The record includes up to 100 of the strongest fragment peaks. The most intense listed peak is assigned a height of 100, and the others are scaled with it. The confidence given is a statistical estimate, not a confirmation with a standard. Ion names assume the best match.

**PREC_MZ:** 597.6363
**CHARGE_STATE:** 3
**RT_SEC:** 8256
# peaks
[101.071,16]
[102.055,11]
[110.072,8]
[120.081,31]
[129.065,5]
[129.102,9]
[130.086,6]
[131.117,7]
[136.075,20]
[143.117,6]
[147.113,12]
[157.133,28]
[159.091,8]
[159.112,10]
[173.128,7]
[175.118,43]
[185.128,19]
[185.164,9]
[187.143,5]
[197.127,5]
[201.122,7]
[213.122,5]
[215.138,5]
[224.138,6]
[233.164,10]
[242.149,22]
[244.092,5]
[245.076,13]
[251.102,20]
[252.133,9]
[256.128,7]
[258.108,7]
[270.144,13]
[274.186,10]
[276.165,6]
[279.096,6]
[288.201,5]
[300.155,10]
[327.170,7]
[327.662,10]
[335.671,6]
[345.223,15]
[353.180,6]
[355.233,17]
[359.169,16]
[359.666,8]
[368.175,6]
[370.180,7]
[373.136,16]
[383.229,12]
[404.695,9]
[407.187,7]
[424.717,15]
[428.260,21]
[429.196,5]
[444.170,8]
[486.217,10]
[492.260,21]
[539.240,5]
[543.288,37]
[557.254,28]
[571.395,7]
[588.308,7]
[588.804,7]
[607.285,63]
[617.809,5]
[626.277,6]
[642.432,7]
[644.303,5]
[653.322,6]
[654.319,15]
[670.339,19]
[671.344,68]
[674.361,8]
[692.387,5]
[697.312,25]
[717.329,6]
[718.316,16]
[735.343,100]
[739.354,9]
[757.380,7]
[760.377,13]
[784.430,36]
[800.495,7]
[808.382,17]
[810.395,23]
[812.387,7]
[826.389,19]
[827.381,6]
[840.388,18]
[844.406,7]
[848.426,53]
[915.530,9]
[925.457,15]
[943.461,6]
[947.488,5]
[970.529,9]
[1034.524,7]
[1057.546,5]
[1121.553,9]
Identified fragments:
y1	175.12
y2	274.19
y3	345.22
y4	492.26
y5	607.29
y6	735.34
y6^2+	368.18
y7	848.43
y7^2+	424.72
y8	947.49
y9	1034.52
y10	1121.55
b2	185.13
b3	300.16
b4	429.20
b5	557.25
b6	670.34
b8	844.41
b9	943.46
y4-64	428.26
y5-64	543.29
y6-64	671.34
y6-18	717.33
y6-17	718.32
y6-18^2+	359.17
y6-17^2+	359.67
y7-64	784.43
y9-64	970.53
b5-18	539.24
b7-18	739.35
b8-18	826.39
b8-17	827.38
b9-18	925.46
a2	157.13
internal-LS-28	173.13
internal-LS	201.12
internal-QL	242.15
internal-QD	244.09
internal-DE	245.08
internal-EQ	258.11
internal-DEQ	373.14
internal-ADEQ	444.17
internal-DEQL	486.22
immonium Q	101.07
immonium E	102.06
Sequence: LADEQLSSVIQDM[Oxidation]AVR [0.99]
Elemental formula: C74H127N21O28S
Calculated mass: 1789.8880 Da
Mass error: -0.5 ppm
Cleavages seen: 14 of 15
Protein match: sn-1-specific diacylglycerol lipase ABHD11 (ABHD11, Q8NFV4)
Location: 192-207
Species: Homo sapiens
Order not shown by the fragments: L1-A2

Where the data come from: Derived from Homo sapiens. Enzymatic digestion was performed using trypsin. Which fragmentation method? HCD.